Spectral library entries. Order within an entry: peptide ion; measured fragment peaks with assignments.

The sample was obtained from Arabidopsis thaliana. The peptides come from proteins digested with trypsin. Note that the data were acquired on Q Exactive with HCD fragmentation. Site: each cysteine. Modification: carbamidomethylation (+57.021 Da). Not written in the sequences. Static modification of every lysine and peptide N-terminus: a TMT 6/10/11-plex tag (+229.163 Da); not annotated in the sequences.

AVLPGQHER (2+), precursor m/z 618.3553
110.071	299	immonium H
158.091	83	y1-NH3
173.444	107	?
173.463	132	?
175.119	534	y1
176.159	62	?
230.170	736	tag ion
232.139	92	?
248.180	323	?
267.108	76	internal HE
273.212	215	a1
301.207	432	b1
301.244	70	?
304.159	89	y2
372.278	112	a2
376.276	167	?
386.220	64	?
400.275	506	b2
401.273	84	?
424.191	92	y3-NH3
433.293	58	?
466.777	106	b7 2+
485.365	79	a3
513.360	543	b3
517.295	80	?
531.299	78	b8 2+
531.801	118	?
539.806	54	?
540.308	115	?
561.289	80	?
586.338	61	?
586.857	58	?
588.339	147	?
588.852	111	?
596.868	73	?
597.373	782	?
597.643	58	?
597.989	66	?
601.332	88	?
609.347	171	precursor-H2O 2+
609.845	606	precursor-NH3 2+
610.357	794	?
632.321	82	?
663.326	76	?
667.435	79	b5
684.458	63	?
706.323	183	y6-NH3
719.326	93	?
723.350	608	y6
772.390	124	?
772.725	75	?
773.058	100	?
795.491	289	b6
836.433	337	y7
907.477	60	?
932.551	64	b7
935.504	393	y8
989.476	56	?
1006.540	311	?
1035.614	59	?
1061.584	254	b8
1063.559	90	?
1077.584	473	?
1078.581	999	?
Conf.: confident

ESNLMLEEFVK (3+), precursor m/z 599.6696
120.081	185	immonium F
136.075	42	?
173.449	37	?
175.119	27	?
183.149	27	?
212.103	60	?
215.139	55	internal LE-CO
217.136	36	?
219.149	43	?
220.072	26	?
230.170	181	tag ion
241.082	47	internal EE-H2O
243.133	132	internal LE
249.124	29	?
259.091	82	internal EE
325.187	27	?
337.189	33	?
359.208	35	?
372.176	36	internal LEE
375.272	32	?
376.275	930	y1
402.709	41	?
430.208	50	?
439.256	41	?
446.245	36	b2
456.292	45	?
459.253	29	?
473.328	64	?
475.344	603	y2
489.359	196	?
490.374	38	?
532.291	36	a3
542.202	32	?
543.296	28	?
543.328	28	?
560.287	431	b3
588.429	134	?
603.363	33	?
622.413	439	y3
644.391	37	?
645.377	186	a4
658.320	153	?
672.374	37	?
673.371	999	b4
699.463	28	?
716.484	58	?
733.444	56	y4-H2O
751.455	254	y4
757.375	144	?
776.417	74	a5
800.473	39	?
802.475	41	?
803.406	30	?
804.413	886	b5
832.296	58	?
834.454	46	?
862.487	48	y5-H2O
880.497	169	y5
886.465	44	?
917.496	186	b6
968.483	65	?
993.582	72	y6
1046.540	104	b7
1175.582	83	b8
Conf.: confident

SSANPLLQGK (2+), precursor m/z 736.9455
110.070	55	?
173.441	107	?
173.460	358	?
175.155	69	?
230.170	999	tag ion
248.178	73	?
317.200	203	b1
376.279	291	y1
404.233	155	b2
433.296	393	y2
447.274	133	a3
452.289	56	internal PLLQ
475.270	374	b3
489.358	74	?
546.310	142	?
561.359	421	y3
571.325	54	?
589.314	801	b4
616.351	56	?
659.392	183	?
673.411	118	?
674.442	378	y4
675.434	70	?
686.367	148	b5
704.424	102	?
713.919	68	?
714.472	418	?
715.454	114	?
716.405	58	?
719.437	64	?
722.085	131	?
722.420	70	?
727.444	83	?
727.942	194	precursor-H2O 2+
728.435	571	precursor-NH3 2+
760.440	290	?
771.463	95	?
782.430	59	b6-NH3
787.524	122	y5
799.453	300	b6
815.524	153	?
883.563	68	?
884.575	786	y6
912.539	308	b7
928.607	54	?
985.551	57	?
998.615	170	y7
1017.039	72	?
1026.065	79	?
1027.056	65	?
1040.581	234	b8
1069.677	95	?
1070.653	83	?
1098.617	82	?
1156.691	154	y9
1157.678	110	?
1243.722	155	?
1254.661	57	?
1297.746	54	?
1299.732	116	?
1301.711	64	?
1314.747	291	?
1315.756	556	?
1316.761	698	?
Conf.: confident

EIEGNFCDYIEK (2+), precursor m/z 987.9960
109.775	76	?
109.784	69	?
173.149	88	?
173.439	72	?
173.458	587	?
175.118	128	?
188.159	76	?
230.170	999	tag ion
248.179	177	?
331.218	198	a1
359.212	640	b1
376.275	630	y1
407.154	63	?
431.235	222	?
444.299	153	a2
472.294	268	b2
473.235	74	?
473.315	100	?
505.317	368	y2
570.381	65	?
573.345	92	a3
601.337	377	b3
618.404	223	y3
635.373	198	?
658.361	80	b4
659.350	89	?
736.896	73	?
744.407	85	a5
772.407	361	b5
774.379	128	?
781.464	474	y4
843.942	65	?
844.420	78	?
891.473	110	a6
896.487	145	y5
902.449	546	b6-NH3
903.164	64	?
919.469	177	b6
934.454	87	?
935.450	98	?
957.470	60	?
958.933	66	?
979.005	89	?
979.480	297	precursor-NH3 2+
1056.519	156	y6
1057.540	77	?
1194.526	524	b8
1203.595	139	y7
1266.707	67	?
1269.706	64	?
1317.629	97	y8
1342.766	123	?
1357.589	167	b9
1358.618	72	?
1373.645	58	?
1374.657	209	y9
1470.678	132	b10
1503.697	148	y10
1505.693	73	?
1599.699	79	b11
1600.744	73	?
1617.771	87	?
1694.724	59	?
1818.872	114	?
Conf.: confident